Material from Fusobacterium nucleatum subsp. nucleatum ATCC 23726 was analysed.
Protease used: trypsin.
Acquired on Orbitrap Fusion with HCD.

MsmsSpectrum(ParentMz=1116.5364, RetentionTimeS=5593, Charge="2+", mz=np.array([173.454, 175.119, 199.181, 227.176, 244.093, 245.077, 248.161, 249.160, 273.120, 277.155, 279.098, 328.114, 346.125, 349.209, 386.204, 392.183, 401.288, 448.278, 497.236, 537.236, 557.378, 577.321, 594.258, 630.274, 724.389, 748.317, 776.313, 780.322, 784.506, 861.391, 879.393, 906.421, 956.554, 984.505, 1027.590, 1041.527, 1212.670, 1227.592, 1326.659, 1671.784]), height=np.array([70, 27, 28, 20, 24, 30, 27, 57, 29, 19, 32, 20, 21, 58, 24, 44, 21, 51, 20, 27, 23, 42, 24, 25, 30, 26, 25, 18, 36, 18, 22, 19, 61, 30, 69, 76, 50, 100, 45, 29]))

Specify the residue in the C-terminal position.
K = lysine.

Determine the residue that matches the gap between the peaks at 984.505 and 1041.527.
The interval measures 57.022 and matches glycine (G), residue mass 57.021.

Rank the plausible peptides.
LYDETGNLVGEGPYFEVTTK, probability 99%

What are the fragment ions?
1227.592 y11 | 1041.527 y9 | 349.209 y3 | 249.160 a2 | 448.278 y4 | 1326.659 y12 | 392.183 b3 | 577.321 y5 | 279.098 int YD | 724.389 y6 | 245.077 int DE | 984.505 y8 | 273.120 int TGN | 537.236 int PYFE | 248.161 y2 | 776.313 b7-NH3 | 244.093 int GEG | 386.204 int TGNL | 346.125 int DET | 328.114 int DET-H2O | 277.155 b2 | 906.421 b8

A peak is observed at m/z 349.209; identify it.
The m/z 349.209 peak is y3, meaning the last 3 residues (TTK), charge 1+.

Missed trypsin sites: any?
No, none.

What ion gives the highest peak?
m/z: 1227.592 | Ion: y11 | Description: the last 11 residues (GEGPYFEVTTK), charge 1+

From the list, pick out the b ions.
b2, b3 and b8.